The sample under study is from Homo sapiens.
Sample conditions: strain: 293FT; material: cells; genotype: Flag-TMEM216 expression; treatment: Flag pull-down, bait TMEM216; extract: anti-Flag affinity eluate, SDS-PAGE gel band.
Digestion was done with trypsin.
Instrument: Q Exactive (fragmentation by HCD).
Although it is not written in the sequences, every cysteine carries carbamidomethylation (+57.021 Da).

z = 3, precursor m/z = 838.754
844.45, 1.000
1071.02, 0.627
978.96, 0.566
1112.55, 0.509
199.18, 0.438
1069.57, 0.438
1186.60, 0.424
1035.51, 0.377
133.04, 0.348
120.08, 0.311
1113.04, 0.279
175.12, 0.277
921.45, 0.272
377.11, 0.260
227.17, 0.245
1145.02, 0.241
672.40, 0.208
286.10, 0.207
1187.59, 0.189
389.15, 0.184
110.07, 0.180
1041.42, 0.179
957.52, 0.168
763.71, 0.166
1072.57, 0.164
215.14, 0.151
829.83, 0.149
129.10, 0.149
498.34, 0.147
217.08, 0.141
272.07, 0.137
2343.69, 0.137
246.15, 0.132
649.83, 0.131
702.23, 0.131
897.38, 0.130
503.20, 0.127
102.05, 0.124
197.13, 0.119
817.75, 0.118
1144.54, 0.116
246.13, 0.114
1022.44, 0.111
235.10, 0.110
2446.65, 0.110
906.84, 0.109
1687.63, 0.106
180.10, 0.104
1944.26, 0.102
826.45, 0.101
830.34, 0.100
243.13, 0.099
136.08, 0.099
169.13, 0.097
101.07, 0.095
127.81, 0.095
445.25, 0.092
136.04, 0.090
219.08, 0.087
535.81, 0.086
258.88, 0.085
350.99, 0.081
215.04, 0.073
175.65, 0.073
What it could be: {"ILM(ox)AIDSELVDRDVVHTSEEAR": "probable"}
Modified residues: oxidation on M3 | Molecular formula: C105H176N30O39S | Calculated monoisotopic mass: 2513.2432 Da | Explained intensity: 28% | Bond coverage: 8 of 21 | Source protein: Exportin-T (XPOT, O43592) | Protein positions: 145-166 | Protein's organism: Homo sapiens | Neutral mass: 2513.240 Da | Order not shown by the fragments: S7-D11, R12-E20
Peak labels:
844.45, 1.000 none
1071.02, 0.627 y19++
978.96, 0.566 y17++
1112.55, 0.509 none
199.18, 0.438 a2+
1069.57, 0.438 none
1186.60, 0.424 none
1035.51, 0.377 y18++
133.04, 0.348 none
120.08, 0.311 none
1113.04, 0.279 none
175.12, 0.277 y1+
921.45, 0.272 y16++
377.11, 0.260 none
227.17, 0.245 b2+
1145.02, 0.241 none
672.40, 0.208 none
286.10, 0.207 none
1187.59, 0.189 none
389.15, 0.184 none
110.07, 0.180 imm(H)
1041.42, 0.179 none
957.52, 0.168 none
763.71, 0.166 none
1072.57, 0.164 none
215.14, 0.151 none
829.83, 0.149 none
129.10, 0.149 none
498.34, 0.147 none
217.08, 0.141 none
272.07, 0.137 none
2343.69, 0.137 none
246.15, 0.132 y2+
649.83, 0.131 y11++
702.23, 0.131 none
897.38, 0.130 none
503.20, 0.127 none
102.05, 0.124 imm(E)
197.13, 0.119 none
817.75, 0.118 none
1144.54, 0.116 y20++
246.13, 0.114 none
1022.44, 0.111 none
235.10, 0.110 none
2446.65, 0.110 none
906.84, 0.109 none
1687.63, 0.106 none
180.10, 0.104 none
1944.26, 0.102 none
826.45, 0.101 none
830.34, 0.100 none
243.13, 0.099 none
136.08, 0.099 none
169.13, 0.097 none
101.07, 0.095 none
127.81, 0.095 none
445.25, 0.092 b4+
136.04, 0.090 none
219.08, 0.087 none
535.81, 0.086 none
258.88, 0.085 none
350.99, 0.081 none
215.04, 0.073 none
175.65, 0.073 none